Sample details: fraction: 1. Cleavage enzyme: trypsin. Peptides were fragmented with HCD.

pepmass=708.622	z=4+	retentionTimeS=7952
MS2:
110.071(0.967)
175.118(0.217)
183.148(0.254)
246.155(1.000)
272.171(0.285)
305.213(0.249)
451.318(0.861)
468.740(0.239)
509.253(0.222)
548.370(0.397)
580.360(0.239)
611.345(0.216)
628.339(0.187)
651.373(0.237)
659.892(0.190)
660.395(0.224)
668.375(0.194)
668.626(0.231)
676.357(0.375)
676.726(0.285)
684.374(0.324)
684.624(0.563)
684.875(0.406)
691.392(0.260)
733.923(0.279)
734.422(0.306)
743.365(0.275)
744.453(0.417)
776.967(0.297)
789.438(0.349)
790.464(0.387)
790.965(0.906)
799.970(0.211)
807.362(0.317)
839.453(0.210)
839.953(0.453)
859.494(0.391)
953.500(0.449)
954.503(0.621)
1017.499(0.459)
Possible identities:
#1 [+304.2071]-SIIGS[+79.9663]PGRPFPALHPLDIM[+15.9949]ADAR, 0.45
#2 [+304.2071]-S[+79.9663]IIGSPGRPFPALHPLDIM[+15.9949]ADAR, 0.25
These differ only in where the modification sits.
Ions assigned, taking the likeliest candidate:
immonium H 110.071
y(1) 175.118
y(2) 246.155
tag ion 305.213
y(9)++ 509.253
y(6)-CH4SO 628.339
b(12)-H3PO4++ 733.923
b(12)-H3PO4++ iso1 734.422
y(7)-CH4SO 743.365
b(5)-H3PO4 744.453
b(13)-H3PO4++ 790.464
y(7) 807.362
b(13)++ 839.453
y(9)-CH4SO 953.500
y(9) 1017.499